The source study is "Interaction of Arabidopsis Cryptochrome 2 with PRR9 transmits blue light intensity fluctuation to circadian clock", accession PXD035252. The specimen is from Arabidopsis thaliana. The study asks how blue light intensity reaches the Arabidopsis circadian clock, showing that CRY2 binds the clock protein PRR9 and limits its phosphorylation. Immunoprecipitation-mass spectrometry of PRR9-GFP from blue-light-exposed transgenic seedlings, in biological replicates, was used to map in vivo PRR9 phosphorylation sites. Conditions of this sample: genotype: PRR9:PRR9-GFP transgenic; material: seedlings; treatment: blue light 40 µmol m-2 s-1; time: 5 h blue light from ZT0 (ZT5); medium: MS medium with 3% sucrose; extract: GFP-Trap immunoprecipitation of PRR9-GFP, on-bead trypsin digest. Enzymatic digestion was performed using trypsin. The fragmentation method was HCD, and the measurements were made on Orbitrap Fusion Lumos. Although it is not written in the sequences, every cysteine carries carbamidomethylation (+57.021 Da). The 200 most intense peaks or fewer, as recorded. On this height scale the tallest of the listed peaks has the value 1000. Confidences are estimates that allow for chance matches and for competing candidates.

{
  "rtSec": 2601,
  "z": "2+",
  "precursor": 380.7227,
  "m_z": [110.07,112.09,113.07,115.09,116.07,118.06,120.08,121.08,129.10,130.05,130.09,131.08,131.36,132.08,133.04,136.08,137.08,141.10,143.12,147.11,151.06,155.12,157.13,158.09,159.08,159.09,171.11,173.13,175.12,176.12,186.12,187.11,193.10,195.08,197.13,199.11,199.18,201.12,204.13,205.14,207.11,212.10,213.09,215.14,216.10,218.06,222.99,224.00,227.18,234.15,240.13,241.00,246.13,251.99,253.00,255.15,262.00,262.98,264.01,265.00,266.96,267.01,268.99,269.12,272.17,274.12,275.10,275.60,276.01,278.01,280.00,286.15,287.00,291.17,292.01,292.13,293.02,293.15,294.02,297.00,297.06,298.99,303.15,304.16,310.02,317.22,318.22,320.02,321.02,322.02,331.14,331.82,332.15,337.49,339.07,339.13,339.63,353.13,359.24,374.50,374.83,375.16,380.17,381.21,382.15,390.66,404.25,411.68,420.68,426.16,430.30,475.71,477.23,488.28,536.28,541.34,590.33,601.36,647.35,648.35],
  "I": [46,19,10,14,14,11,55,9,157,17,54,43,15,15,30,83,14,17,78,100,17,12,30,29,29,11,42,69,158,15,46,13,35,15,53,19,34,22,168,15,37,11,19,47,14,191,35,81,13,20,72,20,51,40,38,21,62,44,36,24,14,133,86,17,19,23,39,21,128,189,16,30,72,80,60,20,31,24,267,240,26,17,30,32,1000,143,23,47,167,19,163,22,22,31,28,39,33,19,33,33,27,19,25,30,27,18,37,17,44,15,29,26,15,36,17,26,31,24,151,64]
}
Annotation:
* 147.11 = y1 +K
* 204.13 = y2 +G
* 317.22 = y3 +L
* 430.30 = y4 +I
* 590.33 = y5 +C
* 647.35 = y6 +G
* 171.11 = b2 +IG
* 331.14 = b3 +C
* 129.10 = y1-H2O
* 130.09 = y1-NH3
* 186.12 = y2-H2O
* 187.11 = y2-NH3
* 143.12 = a2
* 303.15 = a3
* 133.04 = imm. C(cam)
* 205.14 = y2 isotope
* 318.22 = y3 isotope
* 332.15 = b3 isotope
* 648.35 = y6 isotope
ID: IGCILGK
Confidence: 0.98
Molecular formula: C33H61N9O9S; Calculated monoisotopic mass: 759.4313 Da; Share of listed intensity explained: 21%; Backbone bonds with an ion: 6 of 6; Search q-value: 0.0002; Stretches of unproven order: none